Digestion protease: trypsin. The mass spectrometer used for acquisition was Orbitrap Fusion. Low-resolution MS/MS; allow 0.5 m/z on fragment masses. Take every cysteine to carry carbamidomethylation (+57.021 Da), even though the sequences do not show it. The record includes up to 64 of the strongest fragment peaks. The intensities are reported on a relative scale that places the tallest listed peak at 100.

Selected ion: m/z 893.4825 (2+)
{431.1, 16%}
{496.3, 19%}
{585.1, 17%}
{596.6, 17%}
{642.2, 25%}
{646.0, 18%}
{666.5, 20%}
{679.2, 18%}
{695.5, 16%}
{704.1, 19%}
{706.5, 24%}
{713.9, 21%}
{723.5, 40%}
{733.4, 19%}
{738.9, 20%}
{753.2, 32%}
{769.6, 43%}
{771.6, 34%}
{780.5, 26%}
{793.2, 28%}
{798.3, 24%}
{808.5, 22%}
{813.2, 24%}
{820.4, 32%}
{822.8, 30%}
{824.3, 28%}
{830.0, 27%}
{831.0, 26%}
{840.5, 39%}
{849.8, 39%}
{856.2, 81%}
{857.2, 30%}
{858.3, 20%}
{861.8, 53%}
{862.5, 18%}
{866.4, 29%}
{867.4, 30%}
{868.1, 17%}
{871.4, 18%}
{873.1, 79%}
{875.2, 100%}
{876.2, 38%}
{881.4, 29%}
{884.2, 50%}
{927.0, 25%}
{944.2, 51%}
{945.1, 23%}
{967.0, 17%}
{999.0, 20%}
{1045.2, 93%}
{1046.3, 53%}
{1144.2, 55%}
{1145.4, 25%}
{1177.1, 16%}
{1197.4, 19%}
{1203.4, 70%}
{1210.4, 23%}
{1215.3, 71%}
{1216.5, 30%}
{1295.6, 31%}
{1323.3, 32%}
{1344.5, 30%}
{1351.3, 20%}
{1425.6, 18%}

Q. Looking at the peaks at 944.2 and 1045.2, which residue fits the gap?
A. They sit 101.0 apart, and that matches threonine (T) (residue mass 101.0).

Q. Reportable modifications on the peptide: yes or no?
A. The answer is no.

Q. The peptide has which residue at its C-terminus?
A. It is lysine (K).

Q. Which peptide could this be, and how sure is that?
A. VLQTEAVTPDKIESQK
Probability: 0.99
Could also be: -

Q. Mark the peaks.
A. 642.2 -> b6, 723.5 -> y13^2+, 820.4 -> b15^2+, 884.2 -> prec-18^2+, 944.2 -> y8, 945.1 -> y8 iso1, 1045.2 -> y9, 1046.3 -> y9 iso1, 1144.2 -> y10, 1145.4 -> y10 iso1, 1197.4 -> y11-18, 1215.3 -> y11, 1295.6 -> b12, 1344.5 -> y12